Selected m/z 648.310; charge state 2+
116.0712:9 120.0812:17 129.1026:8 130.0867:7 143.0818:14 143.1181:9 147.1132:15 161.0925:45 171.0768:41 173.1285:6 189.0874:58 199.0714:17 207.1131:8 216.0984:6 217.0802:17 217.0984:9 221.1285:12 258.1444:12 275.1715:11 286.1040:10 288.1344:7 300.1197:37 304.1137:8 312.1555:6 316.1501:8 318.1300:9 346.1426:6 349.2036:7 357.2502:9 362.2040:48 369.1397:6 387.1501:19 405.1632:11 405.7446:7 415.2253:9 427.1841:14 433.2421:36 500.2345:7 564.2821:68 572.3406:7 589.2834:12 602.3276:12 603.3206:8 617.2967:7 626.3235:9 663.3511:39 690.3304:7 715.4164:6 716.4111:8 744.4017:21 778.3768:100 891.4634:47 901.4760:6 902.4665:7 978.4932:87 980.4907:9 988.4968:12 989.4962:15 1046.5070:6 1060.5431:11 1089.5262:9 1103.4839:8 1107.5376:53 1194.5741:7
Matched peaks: {"y1": 147.1132, "y2": 275.1715, "y3": 362.2040, "y4": 433.2421, "y5": 564.2821, "y6": 663.3511, "y7": 778.3768, "y8": 891.4634, "y9": 978.4932, "y10": 1107.5376, "y11": 1194.5741, "b2": 189.0874, "b3": 318.1300, "b4": 405.1632, "y1-H2O": 129.1026, "y1-NH3": 130.0867, "y2-NH3": 258.1444, "y10-H2O": 1089.5262, "b2-H2O": 171.0768, "b3-H2O": 300.1197, "b4-H2O": 387.1501, "b5-H2O": 500.2345, "a2": 161.0925, "internal SE-H2O": 199.0714, "internal SQ": 216.0984, "internal SE": 217.0802, "internal SES-H2O": 286.1040, "internal SES": 304.1137, "internal SLD": 316.1501, "internal DVM": 346.1426}
Leading candidate: TSESLDVMASQK, 99%
PTMs: none; Calculated mass: 1294.6075 Da; Bond coverage: 11 of 11; Protein match: Myelin basic protein (MBP, P02686); Measured neutral mass: 1294.605 Da; Order not fixed by the main ion series: none

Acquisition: Sample species: Homo sapiens. Fragment ions were generated by HCD.